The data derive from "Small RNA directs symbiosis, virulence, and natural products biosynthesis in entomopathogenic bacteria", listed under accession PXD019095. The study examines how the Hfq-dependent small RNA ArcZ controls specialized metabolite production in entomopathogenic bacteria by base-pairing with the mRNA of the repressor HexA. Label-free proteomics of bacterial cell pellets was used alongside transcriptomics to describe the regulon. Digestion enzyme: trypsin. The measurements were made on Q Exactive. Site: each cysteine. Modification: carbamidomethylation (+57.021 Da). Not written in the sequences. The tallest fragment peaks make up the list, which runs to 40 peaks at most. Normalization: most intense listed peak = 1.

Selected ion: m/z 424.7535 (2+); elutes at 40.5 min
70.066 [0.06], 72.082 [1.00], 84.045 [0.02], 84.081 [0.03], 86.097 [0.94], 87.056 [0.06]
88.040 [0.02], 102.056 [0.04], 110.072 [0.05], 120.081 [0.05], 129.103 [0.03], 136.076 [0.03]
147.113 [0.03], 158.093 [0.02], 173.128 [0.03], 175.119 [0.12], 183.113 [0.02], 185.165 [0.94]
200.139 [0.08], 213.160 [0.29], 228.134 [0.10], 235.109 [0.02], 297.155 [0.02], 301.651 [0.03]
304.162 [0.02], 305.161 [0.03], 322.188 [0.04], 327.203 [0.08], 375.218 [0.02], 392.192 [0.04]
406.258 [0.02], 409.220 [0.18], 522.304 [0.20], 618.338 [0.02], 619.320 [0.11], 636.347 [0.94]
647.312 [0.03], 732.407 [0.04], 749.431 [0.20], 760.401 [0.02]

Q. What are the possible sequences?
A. VLNLSFR
P(correct): 99%

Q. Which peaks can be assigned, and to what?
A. V immonium at 72.082, a2 at 185.165, y5 at 636.347, L/I immonium at 86.097, b2 at 213.160, y4 at 522.304, y6 at 749.431, y3 at 409.220, y1 at 175.119, y5-17 at 619.320, int LN at 228.134, int LN-28 at 200.139, b3 at 327.203, N immonium at 87.056, F immonium at 120.081, y2 at 322.188, y3-17 at 392.192, y6-17 at 732.407, y2-17 at 305.161, y1-17 at 158.093, int SF at 235.109, y5-18 at 618.338, y6^2 at 375.218

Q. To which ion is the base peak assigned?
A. m/z 72.082 corresponds to V immonium, i.e. the immonium ion of valine.

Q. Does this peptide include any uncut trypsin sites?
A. No site was missed.

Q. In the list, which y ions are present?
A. y1, y2, y3, y4, y5 and y6.